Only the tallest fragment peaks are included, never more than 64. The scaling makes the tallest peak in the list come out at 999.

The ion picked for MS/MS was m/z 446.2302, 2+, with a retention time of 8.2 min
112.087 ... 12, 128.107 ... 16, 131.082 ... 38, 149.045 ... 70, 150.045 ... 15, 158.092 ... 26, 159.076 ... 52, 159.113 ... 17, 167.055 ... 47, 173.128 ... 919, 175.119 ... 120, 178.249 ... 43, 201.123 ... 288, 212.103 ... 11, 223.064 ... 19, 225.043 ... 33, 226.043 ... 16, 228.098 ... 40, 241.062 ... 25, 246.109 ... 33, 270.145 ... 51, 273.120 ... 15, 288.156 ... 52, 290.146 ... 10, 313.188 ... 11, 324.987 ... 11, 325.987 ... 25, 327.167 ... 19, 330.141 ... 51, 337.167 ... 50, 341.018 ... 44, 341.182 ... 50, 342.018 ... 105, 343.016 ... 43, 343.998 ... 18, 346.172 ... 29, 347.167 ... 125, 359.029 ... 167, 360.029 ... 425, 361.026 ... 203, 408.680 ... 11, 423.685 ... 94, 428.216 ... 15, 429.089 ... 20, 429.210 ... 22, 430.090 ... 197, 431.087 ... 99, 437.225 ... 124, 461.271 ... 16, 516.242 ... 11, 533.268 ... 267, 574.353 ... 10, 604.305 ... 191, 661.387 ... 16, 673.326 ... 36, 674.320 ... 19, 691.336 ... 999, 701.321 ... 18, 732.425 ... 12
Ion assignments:
y1: 175.119
y2: 290.146
y3: 347.167
y5: 533.268
y6: 604.305
y7: 691.336
y7(2+): 346.172
b2: 201.123
b3: 288.156
y1-NH3: 158.092
y2-NH3: 273.120
y3-NH3: 330.141
y4-NH3: 429.210
y5-NH3: 516.242
y7-H2O: 673.326
y7-H2O(2+): 337.167
b3-H2O: 270.145
b4-H2O: 341.182
b5-H2O: 428.216
a2: 173.128
precursor-H2O(2+): 437.225
internal SA-CO: 131.082
internal SA: 159.076
internal SAS-H2O: 228.098
internal SAS: 246.109
immonium R-NH3: 112.087
Best hit: SLSASVGDR (0.99)
Modified residues: none
Molecular formula: C35H62N12O15
Share of listed intensity explained: 66%
Backbone bonds with an ion: 6 of 8
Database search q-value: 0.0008
Termini: one end was not made by the enzyme
Stretches of unproven order: S1-L2, S5-V6

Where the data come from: The material is from Homo sapiens. Conditions of this sample: material: blood plasma IgG; clinical group: healthy control. Proteolysis was carried out with trypsin. Fragment spectra were generated by HCD and measured on Orbitrap Fusion Lumos.